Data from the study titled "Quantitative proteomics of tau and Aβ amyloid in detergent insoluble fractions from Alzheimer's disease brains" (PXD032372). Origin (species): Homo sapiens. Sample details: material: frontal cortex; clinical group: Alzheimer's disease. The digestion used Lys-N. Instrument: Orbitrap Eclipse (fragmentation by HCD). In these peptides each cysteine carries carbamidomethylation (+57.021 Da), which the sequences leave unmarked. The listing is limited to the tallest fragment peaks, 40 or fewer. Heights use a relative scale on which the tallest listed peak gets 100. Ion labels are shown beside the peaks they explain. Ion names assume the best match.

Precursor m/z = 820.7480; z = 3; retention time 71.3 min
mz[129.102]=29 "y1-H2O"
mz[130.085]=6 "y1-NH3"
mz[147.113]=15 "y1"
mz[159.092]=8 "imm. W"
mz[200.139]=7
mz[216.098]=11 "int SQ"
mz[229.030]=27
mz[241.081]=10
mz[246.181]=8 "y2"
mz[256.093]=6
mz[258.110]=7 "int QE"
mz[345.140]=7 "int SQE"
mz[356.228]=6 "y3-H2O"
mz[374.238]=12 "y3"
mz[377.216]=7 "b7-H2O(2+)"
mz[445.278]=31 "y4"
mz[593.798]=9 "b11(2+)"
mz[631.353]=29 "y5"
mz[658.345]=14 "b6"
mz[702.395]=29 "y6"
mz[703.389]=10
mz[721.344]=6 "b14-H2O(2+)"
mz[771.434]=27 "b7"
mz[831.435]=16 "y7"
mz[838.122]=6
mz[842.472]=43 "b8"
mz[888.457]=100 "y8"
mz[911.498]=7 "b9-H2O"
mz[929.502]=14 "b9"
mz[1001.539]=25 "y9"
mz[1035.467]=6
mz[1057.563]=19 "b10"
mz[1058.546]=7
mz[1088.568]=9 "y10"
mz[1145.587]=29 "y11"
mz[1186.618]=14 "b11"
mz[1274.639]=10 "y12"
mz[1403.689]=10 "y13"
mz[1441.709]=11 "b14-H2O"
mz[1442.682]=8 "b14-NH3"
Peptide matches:
1. KLSQNSLASQEEGSLGEAWAQVK - 99%
Modified residues: none
Formula: C105H170N30O38
Calculated mass: 2459.2292 Da
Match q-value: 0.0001
Source protein: Growth arrest-specific protein 7 (GAS7, O60861)
Residues: 257-279
Organism: Homo sapiens
Order not fixed by the main ion series: K1-S6